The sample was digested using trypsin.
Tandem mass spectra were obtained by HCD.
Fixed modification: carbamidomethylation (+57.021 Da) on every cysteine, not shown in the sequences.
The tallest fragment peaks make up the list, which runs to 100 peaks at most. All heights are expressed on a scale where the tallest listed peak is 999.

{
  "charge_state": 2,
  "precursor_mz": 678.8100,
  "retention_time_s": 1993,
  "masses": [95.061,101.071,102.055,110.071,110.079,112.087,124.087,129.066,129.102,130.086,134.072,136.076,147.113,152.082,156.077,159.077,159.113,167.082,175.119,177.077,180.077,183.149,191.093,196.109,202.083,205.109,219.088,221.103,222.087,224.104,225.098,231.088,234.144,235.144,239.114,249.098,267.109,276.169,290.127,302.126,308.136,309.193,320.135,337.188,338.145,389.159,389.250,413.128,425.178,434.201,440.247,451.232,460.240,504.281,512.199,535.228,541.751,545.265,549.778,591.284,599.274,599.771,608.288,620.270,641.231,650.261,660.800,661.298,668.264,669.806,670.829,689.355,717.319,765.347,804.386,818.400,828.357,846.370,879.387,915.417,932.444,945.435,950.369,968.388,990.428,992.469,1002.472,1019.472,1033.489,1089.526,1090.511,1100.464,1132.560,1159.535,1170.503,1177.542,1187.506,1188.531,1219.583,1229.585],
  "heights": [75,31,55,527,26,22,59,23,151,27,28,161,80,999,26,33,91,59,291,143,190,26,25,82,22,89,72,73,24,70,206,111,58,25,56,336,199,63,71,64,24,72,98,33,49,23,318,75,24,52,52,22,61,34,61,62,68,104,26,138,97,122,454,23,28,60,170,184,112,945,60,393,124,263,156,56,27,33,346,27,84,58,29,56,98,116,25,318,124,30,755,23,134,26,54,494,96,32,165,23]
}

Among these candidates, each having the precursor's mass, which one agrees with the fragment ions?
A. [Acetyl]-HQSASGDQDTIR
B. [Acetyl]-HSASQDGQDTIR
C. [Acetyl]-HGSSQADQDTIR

Candidate B.

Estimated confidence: 99%
Labelled peaks: 101.07: imm. Q | 110.07: imm. H | 112.09: imm. R-17 | 152.08: a1 | 159.08: SA internal | 175.12: y1 | 180.08: b1 | 239.11: a2 | 249.10: b2-18 | 267.11: b2 | 320.14: b3-18 | 338.15: b3 | 389.25: y3 | 425.18: b4 | 504.28: y4 | 535.23: b5-18 | 668.26: b6 | 669.81: parent-18^2 | 689.36: y6 | 804.39: y7 | 915.42: y8-17 | 932.44: y8 | 1019.47: y9 | 1090.51: y10 | 1159.54: y11-18 | 1177.54: y11